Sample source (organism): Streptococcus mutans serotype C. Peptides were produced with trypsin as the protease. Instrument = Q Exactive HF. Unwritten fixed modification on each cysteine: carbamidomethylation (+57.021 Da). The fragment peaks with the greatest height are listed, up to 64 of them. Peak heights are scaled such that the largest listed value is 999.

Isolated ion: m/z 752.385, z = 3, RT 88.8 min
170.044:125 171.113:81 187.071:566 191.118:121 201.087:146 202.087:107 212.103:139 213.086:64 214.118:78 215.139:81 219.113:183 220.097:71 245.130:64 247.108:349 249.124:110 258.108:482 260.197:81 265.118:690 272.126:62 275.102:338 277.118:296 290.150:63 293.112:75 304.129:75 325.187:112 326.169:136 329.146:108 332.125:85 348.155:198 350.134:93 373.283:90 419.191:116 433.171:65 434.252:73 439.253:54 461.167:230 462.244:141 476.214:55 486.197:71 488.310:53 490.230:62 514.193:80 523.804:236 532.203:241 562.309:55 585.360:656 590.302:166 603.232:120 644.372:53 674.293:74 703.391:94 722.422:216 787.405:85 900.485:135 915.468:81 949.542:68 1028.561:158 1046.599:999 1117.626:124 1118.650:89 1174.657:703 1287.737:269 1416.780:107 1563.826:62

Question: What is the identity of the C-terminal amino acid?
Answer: It is lysine (K).

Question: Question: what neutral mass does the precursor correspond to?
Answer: 2254.133 Da, the result of (m/z minus 1.00728) times 3.

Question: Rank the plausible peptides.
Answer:
1. EYGEAAAFEIGAPNLHPDLIK (prob. 99%)

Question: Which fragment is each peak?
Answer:
| m/z | ion |
|---|---|
| 1046.599 | y9 |
| 1174.657 | y11 |
| 265.118 | a2 |
| 585.360 | y5 |
| 187.071 | internal GE |
| 258.108 | internal GEA |
| 275.102 | b2-H2O |
| 277.118 | internal FE |
| 1287.737 | y12 |
| 532.203 | b5-H2O |
| 523.804 | y9++ |
| 461.167 | b4-H2O |
| 722.422 | y6 |
| 348.155 | internal AFE |
| 219.113 | internal AF |
| 201.087 | internal EA |
| 462.244 | internal PNLH |
| 212.103 | internal PN |
| 326.169 | internal PDL |
| 1117.626 | y10 |
| 191.118 | internal AF-CO |
| 603.232 | b6-H2O |
| 419.191 | internal AAFE |
| 325.187 | internal PNL |
| 249.124 | internal FE-CO |
| 329.146 | internal GEAA |
| 1416.780 | y13 |
| 350.134 | b3 |
| 373.283 | y3 |
| 332.125 | b3-H2O |
| 260.197 | y2 |
| 171.113 | internal IG |
| 214.118 | internal AAA |
| 293.112 | b2 |
| 949.542 | y8 |
| 213.086 | internal PD |
| 290.150 | internal AAF |
| 1563.826 | y14 |
| 272.126 | internal EAA |
| 439.253 | internal PDLI |
| 488.310 | y4 |
| 644.372 | y12++ |